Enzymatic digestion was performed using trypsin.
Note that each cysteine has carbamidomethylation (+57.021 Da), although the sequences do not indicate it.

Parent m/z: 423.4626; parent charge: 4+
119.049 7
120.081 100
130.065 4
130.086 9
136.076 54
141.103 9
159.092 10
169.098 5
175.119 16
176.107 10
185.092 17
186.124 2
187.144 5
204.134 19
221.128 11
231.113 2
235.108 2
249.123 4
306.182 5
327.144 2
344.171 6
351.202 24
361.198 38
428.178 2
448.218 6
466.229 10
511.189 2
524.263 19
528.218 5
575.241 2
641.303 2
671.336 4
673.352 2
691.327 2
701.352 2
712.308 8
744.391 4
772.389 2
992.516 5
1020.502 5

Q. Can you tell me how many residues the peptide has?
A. The peptide has 12 residues.

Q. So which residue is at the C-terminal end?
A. That is arginine (R).

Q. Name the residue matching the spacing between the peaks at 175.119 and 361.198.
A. Gap 186.079: tryptophan (W), residue mass 186.079.

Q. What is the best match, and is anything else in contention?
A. FTFHRPYAFYWR
Estimated probability: 0.99

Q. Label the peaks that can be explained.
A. 175.119 y1 | 361.198 y2 | 524.263 y3 | 671.336 y4 | 772.389 y11^2 | 249.123 b2 | 1020.502 b8 | 344.171 y2-17 | 231.113 b2-18 | 466.229 b7-18^2 | 221.128 a2 | 992.516 a8 | 235.108 int. YA | 120.081 F immonium | 136.076 Y immonium | 159.092 W immonium

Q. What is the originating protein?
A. Membrane protein (AA977_00640, A0A1A9HD95, Helicobacter pylori), residues 271 to 282; number of other genes with the same peptide: 25.

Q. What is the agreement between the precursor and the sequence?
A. Compared with the calculated m/z (423.4624), the error amounts to +0.5 ppm.

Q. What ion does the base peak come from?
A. The peak at m/z 120.081 belongs to F immonium, i.e. the immonium ion of phenylalanine.

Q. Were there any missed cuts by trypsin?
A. None.